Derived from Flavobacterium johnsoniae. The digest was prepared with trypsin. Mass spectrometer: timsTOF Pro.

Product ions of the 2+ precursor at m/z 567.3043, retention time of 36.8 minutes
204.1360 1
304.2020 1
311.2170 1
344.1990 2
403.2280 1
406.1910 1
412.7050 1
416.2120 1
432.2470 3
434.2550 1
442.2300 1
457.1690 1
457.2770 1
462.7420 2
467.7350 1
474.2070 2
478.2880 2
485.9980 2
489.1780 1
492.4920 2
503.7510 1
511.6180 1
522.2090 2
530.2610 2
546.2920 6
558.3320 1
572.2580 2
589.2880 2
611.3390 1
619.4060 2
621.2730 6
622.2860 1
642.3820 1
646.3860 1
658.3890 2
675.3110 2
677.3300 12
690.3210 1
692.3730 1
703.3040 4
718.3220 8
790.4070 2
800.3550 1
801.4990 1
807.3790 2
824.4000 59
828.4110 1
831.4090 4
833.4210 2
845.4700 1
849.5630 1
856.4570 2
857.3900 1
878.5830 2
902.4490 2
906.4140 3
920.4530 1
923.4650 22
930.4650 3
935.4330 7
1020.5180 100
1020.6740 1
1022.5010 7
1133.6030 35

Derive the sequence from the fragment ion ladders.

A precursor at m/z 567.3043 with charge 2+ means a neutral mass of 1132.594 Da.

y-ion series, C-terminus onward, starting at 19.018 (water plus a proton):
y2 204.1360: +185.1182 = a gap that may be G + K (this step gives no order)
y4 432.2470: +228.1110 = a gap that may be D + L/I, or E + V, or M + P (this step gives no order)
y5 546.2920: +114.0450 = N
y6 677.3300: +131.0380 = M
y7 824.4000: +147.0700 = F
y8 923.4650: +99.0650 = V
y9 1020.5180: +97.0530 = P
MH+ minus the last y ion: 113.08 = L/I

b ladder as read from the N-terminus, with a proton (1.007) as the base:
b? 457.2770: +456.2697 = a stretch of undetermined residues
b? 831.4090: +374.1320 = a stretch of undetermined residues
b? 930.4650: +99.0560 = V
(MH+ - H2O) less the final b ion: 185.13 = a gap that may be G + K (this step gives no order)

The complement of y 432.2470 lies 129.05 from b 831.4090: E

Result: LPVFMNEV{185.1182}, incomplete where a mass is shown. I and L are not distinguished.

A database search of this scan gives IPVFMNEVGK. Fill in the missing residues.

185.1182 = GK (calculated 185.116)
Whole peptide: calculated 1132.595 Da, measured 1132.594.

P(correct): 0.99
Ion assignments:
204.1360: y2
344.1990: int. PVF
412.7050: y7++
432.2470: y4
457.2770: b4
546.2920: y5
677.3300: y6
718.3220: int. PVFMNE
807.3790: y7-NH3
824.4000: y7
831.4090: b7
923.4650: y8
930.4650: b8
1020.5180: y9
1133.6030: parent